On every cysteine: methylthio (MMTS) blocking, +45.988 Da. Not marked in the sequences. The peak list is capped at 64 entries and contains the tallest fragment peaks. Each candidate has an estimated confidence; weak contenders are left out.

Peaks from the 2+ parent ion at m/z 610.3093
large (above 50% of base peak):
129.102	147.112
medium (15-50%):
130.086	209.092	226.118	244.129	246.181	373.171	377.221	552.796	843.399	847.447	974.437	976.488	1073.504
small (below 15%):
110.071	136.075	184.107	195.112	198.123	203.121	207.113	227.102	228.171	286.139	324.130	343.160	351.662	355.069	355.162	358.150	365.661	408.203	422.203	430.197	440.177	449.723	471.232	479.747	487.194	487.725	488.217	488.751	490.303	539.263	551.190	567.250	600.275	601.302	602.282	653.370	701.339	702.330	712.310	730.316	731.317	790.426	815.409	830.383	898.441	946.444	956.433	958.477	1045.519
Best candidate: DKEGHYIMVK
Conf.: 99%
Chemical formula: C54H86N14O16S | Share of listed intensity explained: 80% | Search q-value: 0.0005 | Protein: LINE-1 retrotransposable element ORF2 protein (O00370) | Residues: 92-101 | Organism: Homo sapiens | Order taken from the database: none
Fragment matches:
ion	m/z
imm(H)	110.07
y1-H2O	129.10
y1-NH3	130.09
imm(Y)	136.08
y1	147.11
b2-H2O	226.12
b2-NH3	227.10
y2-H2O	228.17
b2	244.13
y2	246.18
internal EGH	324.13
b3-H2O	355.16
internal GHY	358.15
b6^2	365.66
b3	373.17
y3	377.22
b7^2	422.20
b4	430.20
internal GHYI	471.23
y8-H2O^2	479.75
internal EGHY	487.19
b8^2	487.73
y8^2	488.75
y4	490.30
y9^2	552.80
b5	567.25
p-H2O^2	601.30
y5	653.37
b6-H2O	712.31
b6	730.32
y6	790.43
b7	843.40
y7	847.45
a8	946.44
b8-H2O	956.43
y8-H2O	958.48
b8	974.44
y8	976.49
b9	1073.50

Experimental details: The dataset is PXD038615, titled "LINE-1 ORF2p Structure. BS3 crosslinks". Biological source: Homo sapiens. Recombinant full-length ORF2p (expressed in Sf9 insect cells) cross-linked with BS3, digested, analysed by LC-MS/MS on an Orbitrap Exploris 480 for cross-link identification. Recorded for this sample: material: purified full-length ORF2p protein; treatment: BS3 cross-linker. Protein cleavage by trypsin. Fragmentation was carried out by HCD, with Orbitrap Exploris 480 as the instrument.